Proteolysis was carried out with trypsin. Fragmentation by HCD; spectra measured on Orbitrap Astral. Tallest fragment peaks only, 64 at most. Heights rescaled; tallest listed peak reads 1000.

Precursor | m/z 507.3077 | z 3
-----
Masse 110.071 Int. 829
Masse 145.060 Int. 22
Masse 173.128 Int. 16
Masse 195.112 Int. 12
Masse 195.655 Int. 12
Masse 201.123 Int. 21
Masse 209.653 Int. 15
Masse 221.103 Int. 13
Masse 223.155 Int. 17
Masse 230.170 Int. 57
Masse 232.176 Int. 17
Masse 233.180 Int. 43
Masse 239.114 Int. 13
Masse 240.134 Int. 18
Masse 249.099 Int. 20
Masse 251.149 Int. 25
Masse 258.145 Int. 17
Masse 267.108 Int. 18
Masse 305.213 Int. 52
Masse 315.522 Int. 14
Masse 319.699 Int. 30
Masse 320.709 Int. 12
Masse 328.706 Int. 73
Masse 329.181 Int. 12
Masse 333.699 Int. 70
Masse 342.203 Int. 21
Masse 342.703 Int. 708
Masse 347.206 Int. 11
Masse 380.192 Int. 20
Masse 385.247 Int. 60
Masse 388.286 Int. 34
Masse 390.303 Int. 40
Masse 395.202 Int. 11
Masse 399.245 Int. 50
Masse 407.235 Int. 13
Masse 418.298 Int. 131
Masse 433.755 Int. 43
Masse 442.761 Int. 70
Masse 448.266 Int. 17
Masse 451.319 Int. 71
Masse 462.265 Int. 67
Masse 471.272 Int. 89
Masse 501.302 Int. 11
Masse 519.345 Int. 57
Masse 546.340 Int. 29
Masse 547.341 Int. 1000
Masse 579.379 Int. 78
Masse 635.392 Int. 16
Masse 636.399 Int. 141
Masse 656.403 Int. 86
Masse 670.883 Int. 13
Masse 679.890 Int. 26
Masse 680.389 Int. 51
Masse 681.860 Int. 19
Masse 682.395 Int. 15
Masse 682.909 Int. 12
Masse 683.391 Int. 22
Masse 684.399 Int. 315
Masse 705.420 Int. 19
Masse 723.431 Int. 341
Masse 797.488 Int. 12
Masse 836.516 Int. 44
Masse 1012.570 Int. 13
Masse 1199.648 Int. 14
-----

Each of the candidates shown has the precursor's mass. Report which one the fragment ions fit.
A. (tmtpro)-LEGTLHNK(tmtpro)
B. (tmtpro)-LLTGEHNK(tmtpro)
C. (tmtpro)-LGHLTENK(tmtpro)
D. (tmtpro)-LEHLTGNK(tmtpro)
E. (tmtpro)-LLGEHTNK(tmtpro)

D, (tmtpro)-LEHLTGNK(tmtpro).

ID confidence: probable, 95%
Identified fragments: H immonium (110.071) | HL-CO internal (223.155) | EH-CO internal (239.114) | EH-H2O internal (249.099) | HL internal (251.149) | EH internal (267.108) | intact tag (305.213) | b3-H2O²⁺ (333.699) | b3²⁺ (342.703) | EHL internal (380.192) | a1 (390.303) | b4²⁺ (399.245) | b1 (418.298) | y1 (451.319) | precursor-H2O³⁺ (501.302) | a2 (519.345) | b2 (547.341) | a3 (656.403) | b3 (684.399) | y4-H2O (705.420) | y4 (723.431) | b4 (797.488) | y5 (836.516)